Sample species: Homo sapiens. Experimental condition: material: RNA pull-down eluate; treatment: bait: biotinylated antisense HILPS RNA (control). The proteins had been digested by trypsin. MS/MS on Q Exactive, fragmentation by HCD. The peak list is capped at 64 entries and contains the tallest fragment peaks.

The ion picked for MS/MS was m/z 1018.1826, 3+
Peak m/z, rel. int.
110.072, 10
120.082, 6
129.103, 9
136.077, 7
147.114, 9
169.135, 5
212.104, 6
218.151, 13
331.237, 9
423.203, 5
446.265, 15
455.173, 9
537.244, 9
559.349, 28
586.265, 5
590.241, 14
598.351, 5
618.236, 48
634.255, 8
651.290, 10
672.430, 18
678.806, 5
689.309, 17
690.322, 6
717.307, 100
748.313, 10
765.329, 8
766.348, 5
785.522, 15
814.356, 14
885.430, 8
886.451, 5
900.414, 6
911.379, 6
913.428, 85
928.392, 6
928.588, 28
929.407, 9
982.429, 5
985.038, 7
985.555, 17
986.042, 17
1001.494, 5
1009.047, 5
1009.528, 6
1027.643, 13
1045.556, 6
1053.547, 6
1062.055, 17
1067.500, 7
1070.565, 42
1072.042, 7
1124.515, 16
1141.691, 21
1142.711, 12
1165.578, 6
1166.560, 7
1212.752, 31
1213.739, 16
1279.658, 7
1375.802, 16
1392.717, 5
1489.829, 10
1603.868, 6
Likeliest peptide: MADHYVPVPGGPNNNNYANVE[Methyl]LILDIAK (prob. 90%)
Chemical formula: C136H210N36O42S
Precursor mass error: +4.4 ppm
Matched intensity: 70%
From protein: Acetyl-CoA carboxylase 1 (ACACA, Q13085)
Location: 171-198
Protein's organism: Homo sapiens
Neutral mass: 3051.526 Da
Order taken from the database: M1-H4, P9-G10, P12-N14, Y17-A18
Fragment annotation: b6+ at 717.307; b8+ at 913.428; b5+ at 618.236; y20++ at 1070.565; y5+ at 559.349; y8+ at 928.588; y10+ at 1141.691; y6+ at 672.430; a6+ at 689.309; y20-NH3++ at 1062.055; b11+ at 1124.515; y12+ at 1375.802; y7+ at 785.522; y4+ at 446.265; a5+ at 590.241; b7+ at 814.356; y9+ at 1027.643; y2+ at 218.151; y13+ at 1489.829; imm. H at 110.072; b4+ at 455.173; internal PGGPNN at 537.244; y3+ at 331.237; y1-H2O+ at 129.103; y1+ at 147.114; a8+ at 885.430; imm. Y at 136.077; b10+ at 1067.500; y14+ at 1603.868; internal PN at 212.104; y11-NH3++ at 598.351; internal PGGPN at 423.203